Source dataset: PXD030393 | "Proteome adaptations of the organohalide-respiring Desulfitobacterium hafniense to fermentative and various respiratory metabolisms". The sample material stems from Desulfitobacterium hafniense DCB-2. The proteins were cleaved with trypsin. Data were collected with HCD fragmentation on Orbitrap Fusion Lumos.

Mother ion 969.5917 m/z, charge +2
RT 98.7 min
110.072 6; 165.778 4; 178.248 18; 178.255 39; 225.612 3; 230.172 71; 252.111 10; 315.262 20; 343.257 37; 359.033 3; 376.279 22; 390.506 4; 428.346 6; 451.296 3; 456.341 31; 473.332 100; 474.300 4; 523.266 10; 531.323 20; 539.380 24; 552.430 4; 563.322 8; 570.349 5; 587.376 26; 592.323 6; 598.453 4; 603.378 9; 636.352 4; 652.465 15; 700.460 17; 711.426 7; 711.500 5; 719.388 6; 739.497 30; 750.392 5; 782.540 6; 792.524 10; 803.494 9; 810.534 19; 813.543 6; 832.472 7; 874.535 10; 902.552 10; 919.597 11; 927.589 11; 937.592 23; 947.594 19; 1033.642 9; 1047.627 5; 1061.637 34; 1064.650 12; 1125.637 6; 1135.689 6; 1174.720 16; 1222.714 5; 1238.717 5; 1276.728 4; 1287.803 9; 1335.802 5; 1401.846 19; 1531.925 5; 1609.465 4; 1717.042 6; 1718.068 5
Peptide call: [+229.1629]-LLM[+15.9949]LSAHNILNPK[+229.1629] (prob. 0.99)
PTMs: a TMT 6/10/11-plex tag on the N-terminus, oxidation on M3 and a TMT 6/10/11-plex tag on K13 | Calculated mass: 1937.1538 Da
Fragment matches: 110.072: Imm-H, 230.172: tag ion, 252.111: int HN, 315.262: a(1), 343.257: b(1), 376.279: y(1), 428.346: a(2), 456.341: b(2), 473.332: y(2), 539.380: b(3)-CH4SO, 563.322: b(8)++, 570.349: y(3)-NH3, 587.376: y(3), 603.378: b(3), 652.465: b(4)-CH4SO, 700.460: y(4), 739.497: b(5)-CH4SO, 803.494: b(5), 810.534: b(6)-CH4SO, 813.543: y(5), 874.535: b(6), 927.589: y(6), 937.592: precursor-CH4SO++, 947.594: b(7)-CH4SO, 1047.627: y(7)-NH3, 1061.637: b(8)-CH4SO, 1064.650: y(7), 1125.637: b(8), 1135.689: y(8), 1174.720: b(9)-CH4SO, 1222.714: y(9), 1238.717: b(9), 1287.803: b(10)-CH4SO, 1335.802: y(10), 1401.846: b(11)-CH4SO, 1531.925: y(12)-CH4SO